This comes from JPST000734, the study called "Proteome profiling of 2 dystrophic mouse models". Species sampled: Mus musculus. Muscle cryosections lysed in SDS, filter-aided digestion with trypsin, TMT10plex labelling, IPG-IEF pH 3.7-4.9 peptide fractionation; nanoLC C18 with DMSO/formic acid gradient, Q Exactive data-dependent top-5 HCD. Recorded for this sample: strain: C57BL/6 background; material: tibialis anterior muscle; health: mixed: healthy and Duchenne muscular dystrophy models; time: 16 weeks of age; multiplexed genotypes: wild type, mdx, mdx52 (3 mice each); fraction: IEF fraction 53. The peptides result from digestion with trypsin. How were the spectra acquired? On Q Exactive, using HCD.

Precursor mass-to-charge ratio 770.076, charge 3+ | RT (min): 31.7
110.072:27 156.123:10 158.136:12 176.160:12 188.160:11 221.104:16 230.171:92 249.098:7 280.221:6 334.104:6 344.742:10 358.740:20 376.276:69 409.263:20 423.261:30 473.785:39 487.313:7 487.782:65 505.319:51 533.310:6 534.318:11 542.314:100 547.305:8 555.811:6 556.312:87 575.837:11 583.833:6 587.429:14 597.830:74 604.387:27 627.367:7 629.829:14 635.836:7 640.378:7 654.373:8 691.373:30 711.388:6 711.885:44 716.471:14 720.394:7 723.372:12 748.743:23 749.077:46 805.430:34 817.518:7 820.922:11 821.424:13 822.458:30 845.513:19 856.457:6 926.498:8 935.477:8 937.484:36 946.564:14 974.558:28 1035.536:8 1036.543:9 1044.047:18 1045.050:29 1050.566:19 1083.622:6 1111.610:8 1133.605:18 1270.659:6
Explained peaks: intact tag at 230.17; b5²⁺ at 556.31; y1 at 376.28; b4²⁺ at 487.78; y2 at 505.32; parent-CH4SO³⁺ M+1 at 749.08; y5 at 937.48; y4-NH3 at 805.43; b3²⁺ at 423.26; y4 at 822.46; b4 at 974.56; y3 at 604.39; imm H at 110.07; parent-CH4SO³⁺ at 748.74; b2²⁺ at 358.74; b3 at 845.51; y6 at 1050.57; y7-CH4SO at 1133.61; b6²⁺ at 629.83; b1 at 587.43; a4 at 946.56; b2 at 716.47; b5-H2O²⁺ at 547.31; b5 at 1111.61; y2-H2O at 487.31; a3 at 817.52; internal-DW[Dioxidation] at 334.10; y8-CH4SO at 1270.66; a5 at 1083.62
Ranking:
1. [TMT6plex]-K[TMT6plex]EEEHM[Oxidation]IDW[Dioxidation]VEK[TMT6plex] (0.90)
PTMs: a TMT 6/10/11-plex tag on the N-terminus, a TMT 6/10/11-plex tag on K1, oxidation on M6, dioxidation on W9 and a TMT 6/10/11-plex tag on K12 | Elemental formula: C93[13C]12H165N20[15N]3O32S | Calculated mass: 2307.2025 Da | Share of listed intensity explained: 58% | Bonds covered: 11 of 11 | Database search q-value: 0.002 | Protein's organism: Mus musculus | Measured neutral mass: 2307.206 Da